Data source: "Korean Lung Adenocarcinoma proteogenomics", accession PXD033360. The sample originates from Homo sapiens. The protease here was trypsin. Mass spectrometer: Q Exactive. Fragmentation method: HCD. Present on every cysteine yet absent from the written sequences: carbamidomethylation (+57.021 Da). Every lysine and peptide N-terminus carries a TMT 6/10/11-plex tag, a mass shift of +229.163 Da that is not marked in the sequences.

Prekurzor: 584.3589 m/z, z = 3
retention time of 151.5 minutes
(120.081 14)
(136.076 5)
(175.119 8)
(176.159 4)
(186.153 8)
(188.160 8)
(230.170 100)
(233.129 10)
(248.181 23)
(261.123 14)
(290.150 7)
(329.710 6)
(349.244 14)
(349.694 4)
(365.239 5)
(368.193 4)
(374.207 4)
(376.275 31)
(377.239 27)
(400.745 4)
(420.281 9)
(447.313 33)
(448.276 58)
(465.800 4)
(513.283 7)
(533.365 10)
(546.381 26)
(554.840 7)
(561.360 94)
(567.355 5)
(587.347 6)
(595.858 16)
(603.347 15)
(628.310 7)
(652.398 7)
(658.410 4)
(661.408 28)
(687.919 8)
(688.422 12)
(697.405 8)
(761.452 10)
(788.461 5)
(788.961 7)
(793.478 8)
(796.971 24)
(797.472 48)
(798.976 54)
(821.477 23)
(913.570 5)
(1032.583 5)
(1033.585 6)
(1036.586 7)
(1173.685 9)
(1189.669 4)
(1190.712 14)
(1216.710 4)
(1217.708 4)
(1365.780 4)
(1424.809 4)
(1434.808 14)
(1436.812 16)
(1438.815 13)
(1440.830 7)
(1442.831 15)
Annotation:
376.275: y1 +K
447.313: y2 +A
546.381: y3 +V
661.408: y4 +D
465.800: y6^2+ +IR
1190.712: y8 +PY
595.858: y8^2+
652.398: y9^2+ +L
687.919: y10^2+ +A
377.239: b1 +F
448.276: b2 +A
561.360: b3 +L
658.410: b4 +P
821.477: b5 +Y
603.347: b8^2+ +IRD
400.745: y5-NH3^2+
913.570: y6-NH3
1173.685: y8-NH3
587.347: y8-NH3^2+
349.244: a1
420.281: a2
533.365: a3
793.478: a5
233.129: PY-CO internal
261.123: PY internal
374.207: LPY internal
120.081: imm F
136.076: imm Y
230.170: whole tag
688.422: y10^2+ isotope
Suggested sequence: FALPYIRDVAK (confidence 99%)
PTMs: only the fixed ones
Formula: C78[13C]8H137N17[15N]2O19
Protein: Uroporphyrinogen decarboxylase (UROD, P06132)
Species: Homo sapiens
Precursor neutral mass: 1750.055 Da
Order not fixed by the main ion series: I6-R7